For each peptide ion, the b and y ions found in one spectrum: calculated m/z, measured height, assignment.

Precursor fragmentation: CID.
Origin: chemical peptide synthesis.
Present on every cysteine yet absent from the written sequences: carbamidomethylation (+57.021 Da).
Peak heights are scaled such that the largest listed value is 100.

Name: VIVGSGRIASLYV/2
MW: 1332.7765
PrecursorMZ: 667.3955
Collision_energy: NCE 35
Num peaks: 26
213.160 3 b2
281.150 27 y2
312.228 3 b3
369.250 1 b4
394.234 3 y3
456.282 3 b5
470.782 4 b10(2+)
481.266 11 y4
483.274 1 y9(2+)
511.785 1 y10(2+)
513.303 4 b6
527.324 21 b11(2+)
552.303 19 y5
561.319 26 y11(2+)
608.856 100 b12(2+)
617.861 5 y12(2+)
782.488 7 b8
821.488 1 y7
853.525 32 b9
878.509 6 y8
940.557 13 b10
965.541 5 y9
1022.563 13 y10
1053.641 61 b11
1121.631 15 y11
1216.705 1 b12

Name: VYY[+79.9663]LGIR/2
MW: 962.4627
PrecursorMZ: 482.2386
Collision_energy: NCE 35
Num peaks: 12
175.119 2 y1
263.139 18 b2
288.203 3 y2
345.224 12 y3
432.704 18 y6(2+)
458.309 23 y4
506.169 21 b3
619.253 5 b4
676.274 2 b5
701.338 100 y5
789.358 3 b6
864.402 17 y6

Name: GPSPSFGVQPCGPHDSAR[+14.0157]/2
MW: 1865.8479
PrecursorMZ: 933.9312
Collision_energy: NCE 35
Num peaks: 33
347.204 7 y3
426.198 1 b5
462.231 2 y4
505.727 1 y9(2+)
573.267 3 b6
599.290 2 y5
630.288 2 b7
647.802 2 y12(2+)
696.342 5 y6
703.320 1 b14(2+)
721.336 5 y13(2+)
729.357 9 b8
753.364 9 y7
764.852 3 y14(2+)
804.349 5 b16(2+)
813.378 67 y15(2+)
839.868 12 b17(2+)
857.415 41 b9
905.420 2 y17(2+)
913.394 5 y8
1010.447 100 y9
1114.499 4 b11
1138.506 18 y10
1171.520 2 b12
1237.574 7 y11
1294.596 18 y12
1405.632 2 b14
1441.664 4 y13
1520.659 7 b15
1528.696 2 y14
1625.749 1 y15
1678.728 2 b17
1712.781 2 y16

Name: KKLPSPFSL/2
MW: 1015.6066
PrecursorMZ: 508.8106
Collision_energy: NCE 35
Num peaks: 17
219.134 30 y2
257.197 13 b2
326.213 2 b6(2+)
366.202 3 y3
370.281 70 b3
399.747 18 b7(2+)
443.263 64 b8(2+)
463.255 58 y4
467.334 7 b4
550.287 12 y5
554.366 20 b5
647.340 100 y6
651.419 6 b6
760.424 46 y7
798.487 58 b7
885.519 7 b8
888.519 44 y8

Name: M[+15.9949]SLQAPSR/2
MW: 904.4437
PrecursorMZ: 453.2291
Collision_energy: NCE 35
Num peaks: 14
175.119 2 y1
235.075 52 b2
262.151 3 y2
279.653 2 y5(2+)
336.195 5 y6(2+)
348.159 48 b3
359.204 77 y3
430.241 83 y4
476.217 25 b4
547.254 28 b5
558.299 100 y5
671.383 40 y6
731.339 2 b7
758.416 8 y7

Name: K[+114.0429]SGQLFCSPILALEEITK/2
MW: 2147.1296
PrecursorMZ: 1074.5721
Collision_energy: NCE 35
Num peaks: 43
330.177 3 b2
361.245 2 y3
387.199 3 b3
490.287 13 y4
515.257 15 b4
563.840 2 y10(2+)
619.330 17 y5
628.341 27 b5
687.371 2 y12(2+)
708.869 2 b12(2+)
732.414 31 y6
760.905 3 y13(2+)
765.411 2 b13(2+)
775.410 46 b6
803.451 47 y7
817.447 1 y14(2+)
829.932 8 b14(2+)
881.476 3 y15(2+)
894.453 13 b15(2+)
909.987 8 y16(2+)
916.535 34 y8
935.440 38 b7
950.995 10 b16(2+)
953.503 2 y17(2+)
1001.519 9 b17(2+)
1022.472 46 b8
1029.619 8 y9
1119.525 1 b9
1126.672 76 y10
1213.704 61 y11
1232.609 22 b10
1345.693 33 b11
1373.734 100 y12
1416.730 25 b12
1520.803 92 y13
1529.814 18 b13
1633.887 36 y14
1658.857 17 b14
1761.946 7 y15
1787.900 7 b15
1818.967 19 y16
1900.984 10 b16
1905.999 4 y17

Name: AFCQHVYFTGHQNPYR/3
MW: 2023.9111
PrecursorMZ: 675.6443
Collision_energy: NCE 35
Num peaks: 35
219.113 4 b2
379.143 9 b3
407.701 9 y6(2+)
435.235 17 y3
436.212 12 y7(2+)
486.736 8 y8(2+)
507.202 8 b4
527.234 2 b8(2+)
549.278 30 y4
560.270 15 y9(2+)
577.758 2 b9(2+)
606.269 3 b10(2+)
641.802 38 y10(2+)
644.261 66 b5
691.336 13 y11(2+)
738.828 25 b12(2+)
743.329 19 b6
759.865 63 y12(2+)
795.849 18 b13(2+)
814.395 15 y6
823.895 22 y13(2+)
844.375 4 b14(2+)
871.417 12 y7
903.910 100 y14(2+)
906.393 11 b7
925.907 5 b15(2+)
972.465 10 y8
977.444 3 y15(2+)
1053.461 6 b8
1119.533 5 y9
1154.509 3 b9
1211.530 5 b10
1282.596 7 y10
1348.589 1 b11
1381.665 1 y11

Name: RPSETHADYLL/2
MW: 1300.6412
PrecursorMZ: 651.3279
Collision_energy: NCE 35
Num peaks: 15
245.186 1 y2
254.161 1 b2
354.675 2 b6(2+)
390.193 2 b7(2+)
447.707 28 b8(2+)
470.236 3 b4
529.239 87 b9(2+)
571.283 14 b5
585.781 100 b10(2+)
594.313 4 y5
708.342 4 b6
779.379 3 b7
894.406 4 b8
1057.470 3 b9
1170.554 1 b10

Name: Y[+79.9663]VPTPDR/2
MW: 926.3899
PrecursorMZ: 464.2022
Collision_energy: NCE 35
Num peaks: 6
293.153 5 y5(2+)
343.105 47 b2
387.199 5 y3
488.246 2 y4
541.206 4 b4
585.299 100 y5